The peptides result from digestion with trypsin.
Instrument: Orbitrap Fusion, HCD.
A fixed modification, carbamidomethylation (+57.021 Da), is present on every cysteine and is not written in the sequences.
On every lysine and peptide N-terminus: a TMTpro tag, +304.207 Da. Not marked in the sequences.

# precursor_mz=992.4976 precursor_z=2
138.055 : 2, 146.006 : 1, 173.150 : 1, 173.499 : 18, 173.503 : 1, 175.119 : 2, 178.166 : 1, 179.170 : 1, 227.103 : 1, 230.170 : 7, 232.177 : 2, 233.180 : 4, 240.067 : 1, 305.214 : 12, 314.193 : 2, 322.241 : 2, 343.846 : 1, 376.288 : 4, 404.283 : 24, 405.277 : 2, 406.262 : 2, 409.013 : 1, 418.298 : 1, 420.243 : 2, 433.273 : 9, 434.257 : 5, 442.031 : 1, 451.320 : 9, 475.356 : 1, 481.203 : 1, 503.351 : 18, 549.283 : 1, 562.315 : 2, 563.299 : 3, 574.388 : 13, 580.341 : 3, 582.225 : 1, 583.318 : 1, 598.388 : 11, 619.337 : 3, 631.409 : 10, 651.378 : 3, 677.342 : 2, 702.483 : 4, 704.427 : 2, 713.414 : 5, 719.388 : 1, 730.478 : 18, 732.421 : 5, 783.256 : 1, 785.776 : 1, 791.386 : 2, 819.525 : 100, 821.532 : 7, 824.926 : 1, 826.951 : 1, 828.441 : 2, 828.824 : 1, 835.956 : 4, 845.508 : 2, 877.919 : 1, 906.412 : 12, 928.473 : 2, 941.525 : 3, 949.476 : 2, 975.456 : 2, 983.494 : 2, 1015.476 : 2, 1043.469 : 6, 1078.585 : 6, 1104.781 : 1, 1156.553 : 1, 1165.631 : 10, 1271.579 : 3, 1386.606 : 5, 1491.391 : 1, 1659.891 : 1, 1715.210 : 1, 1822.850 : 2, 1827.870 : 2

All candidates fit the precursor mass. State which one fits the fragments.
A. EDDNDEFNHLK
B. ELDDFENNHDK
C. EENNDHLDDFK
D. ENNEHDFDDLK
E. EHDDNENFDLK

Answer: C, EENNDHLDDFK.

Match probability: 99%
Peak labels:
451.320 → y1
598.388 → y2
713.414 → y3
828.441 → y4
941.525 → y5
1078.585 → y6
434.257 → b1
563.299 → b2
677.342 → b3
791.386 → b4
906.412 → b5
1043.469 → b6
1156.553 → b7
1271.579 → b8
1386.606 → b9
406.262 → a1
1015.476 → a6
983.494 → parent-H2O²⁺
305.214 → whole tag